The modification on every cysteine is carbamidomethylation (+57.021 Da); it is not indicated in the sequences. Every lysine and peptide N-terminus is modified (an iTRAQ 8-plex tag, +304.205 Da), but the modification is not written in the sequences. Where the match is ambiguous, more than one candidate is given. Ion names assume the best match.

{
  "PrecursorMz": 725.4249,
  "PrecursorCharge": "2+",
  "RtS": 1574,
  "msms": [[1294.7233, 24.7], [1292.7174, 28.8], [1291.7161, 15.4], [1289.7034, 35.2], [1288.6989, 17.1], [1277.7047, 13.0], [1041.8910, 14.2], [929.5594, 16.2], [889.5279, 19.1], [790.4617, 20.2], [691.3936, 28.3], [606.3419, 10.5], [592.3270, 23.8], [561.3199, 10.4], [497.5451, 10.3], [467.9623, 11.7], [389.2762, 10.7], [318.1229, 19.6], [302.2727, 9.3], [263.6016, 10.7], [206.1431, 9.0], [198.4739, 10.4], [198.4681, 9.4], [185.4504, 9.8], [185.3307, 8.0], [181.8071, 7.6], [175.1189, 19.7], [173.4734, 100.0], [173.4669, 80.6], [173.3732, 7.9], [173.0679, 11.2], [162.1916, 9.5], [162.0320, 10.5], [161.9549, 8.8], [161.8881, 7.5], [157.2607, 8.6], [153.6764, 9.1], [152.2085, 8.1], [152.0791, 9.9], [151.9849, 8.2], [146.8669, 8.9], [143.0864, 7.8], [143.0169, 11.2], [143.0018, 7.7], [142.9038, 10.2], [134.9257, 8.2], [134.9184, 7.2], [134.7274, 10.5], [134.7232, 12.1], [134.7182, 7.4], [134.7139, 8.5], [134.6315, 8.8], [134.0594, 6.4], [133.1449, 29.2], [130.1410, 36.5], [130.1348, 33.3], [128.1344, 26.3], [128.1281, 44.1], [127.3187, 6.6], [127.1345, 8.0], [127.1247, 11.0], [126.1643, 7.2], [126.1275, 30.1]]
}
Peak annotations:
y1 +R	175.1189
y4 +LLC	561.3199
y8	929.5594
b3 +SEA	592.3270
b4 +V	691.3936
b5 +V	790.4617
b6 +V	889.5279
y2-NH3	318.1229
First choice: SEAVVVLLCR
Est. probability: 90%
Mods: only the fixed ones | Chemical formula: C56[13C]7H112N17[15N]O18S | Precursor error: +1.7 ppm | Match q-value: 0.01 | From protein: ATP-dependent helicase NAM7 (NAM7, P30771) | Precursor neutral mass: 1448.835 Da | Stretches of unproven order: S1-E2, L7-C9

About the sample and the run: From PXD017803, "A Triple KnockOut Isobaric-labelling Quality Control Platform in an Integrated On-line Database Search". The sample analysed here came from Saccharomyces cerevisiae. Digestion was done with trypsin. Fragmentation = HCD.